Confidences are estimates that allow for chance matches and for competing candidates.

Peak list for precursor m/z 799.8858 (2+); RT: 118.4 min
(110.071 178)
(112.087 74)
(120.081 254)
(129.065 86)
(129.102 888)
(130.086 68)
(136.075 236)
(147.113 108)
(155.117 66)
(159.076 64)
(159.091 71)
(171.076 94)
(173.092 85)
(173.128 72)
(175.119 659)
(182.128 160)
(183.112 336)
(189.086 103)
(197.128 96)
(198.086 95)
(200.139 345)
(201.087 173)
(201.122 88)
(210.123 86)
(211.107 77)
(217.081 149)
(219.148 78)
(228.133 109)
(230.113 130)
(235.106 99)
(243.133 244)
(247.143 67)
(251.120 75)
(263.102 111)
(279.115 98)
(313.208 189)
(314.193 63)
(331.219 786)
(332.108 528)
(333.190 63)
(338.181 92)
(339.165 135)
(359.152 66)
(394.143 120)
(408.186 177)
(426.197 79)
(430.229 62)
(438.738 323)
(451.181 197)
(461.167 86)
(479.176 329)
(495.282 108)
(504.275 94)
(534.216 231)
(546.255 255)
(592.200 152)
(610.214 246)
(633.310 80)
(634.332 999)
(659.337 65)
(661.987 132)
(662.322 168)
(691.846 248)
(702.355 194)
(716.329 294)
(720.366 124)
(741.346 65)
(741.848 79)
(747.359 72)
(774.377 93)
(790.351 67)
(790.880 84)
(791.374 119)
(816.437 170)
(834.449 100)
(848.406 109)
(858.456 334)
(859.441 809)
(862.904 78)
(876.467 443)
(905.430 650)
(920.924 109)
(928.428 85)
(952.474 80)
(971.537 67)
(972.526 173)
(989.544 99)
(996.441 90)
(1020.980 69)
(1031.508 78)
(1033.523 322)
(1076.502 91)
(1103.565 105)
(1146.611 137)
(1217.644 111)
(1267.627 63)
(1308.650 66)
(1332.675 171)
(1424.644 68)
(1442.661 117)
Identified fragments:
| m/z | ion |
|---|---|
| 175.119 | y1 |
| 331.219 | y2 |
| 876.467 | y7 |
| 438.738 | y7++ |
| 989.544 | y8 |
| 495.282 | y8++ |
| 634.332 | y10++ |
| 691.846 | y11++ |
| 217.081 | b2 |
| 332.108 | b3 |
| 479.176 | b4 |
| 610.214 | b5 |
| 1424.644 | b12 |
| 313.208 | y2-H2O |
| 314.193 | y2-NH3 |
| 858.456 | y7-H2O |
| 859.441 | y7-NH3 |
| 971.537 | y8-H2O |
| 972.526 | y8-NH3 |
| 1103.565 | y9-NH3 |
| 747.359 | y12-H2O++ |
| 461.167 | b4-H2O |
| 592.200 | b5-H2O |
| 189.086 | a2 |
| 451.181 | a4 |
| 790.880 | parent-H2O++ |
| 791.374 | parent-NH3++ |
| 235.106 | int(AY) |
| 251.120 | int(FM-CO) |
| 263.102 | int(DF) |
| 279.115 | int(FM) |
| 394.143 | int(DFM) |
| 546.255 | int(PAYVD) |
| 702.355 | int(PAYVDR) |
| 112.087 | imm(R-NH3) |
| 120.081 | imm(F) |
| 136.075 | imm(Y) |
Leading candidate: SEDFMLPAYVDRR
Probability correct: 99%
Modified residues: none | Formula: C70H107N19O22S | Intensity explained: 51% | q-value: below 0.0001 | Source protein: Cytochrome c oxidase subunit 4 (COX4I1, F7HCZ5) | Protein positions: 30-42 | Species: Macaca mulatta

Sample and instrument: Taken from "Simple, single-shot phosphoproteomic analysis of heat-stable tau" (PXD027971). Species in the dataset: Macaca mulatta and Rattus norvegicus. Experimental condition: material: dorsolateral prefrontal cortex; time: 25.3 years of age; age group: aged; extract: heat-stable fraction, total lysate (unenriched). Protease for the digest: trypsin. The instrument used was Q Exactive.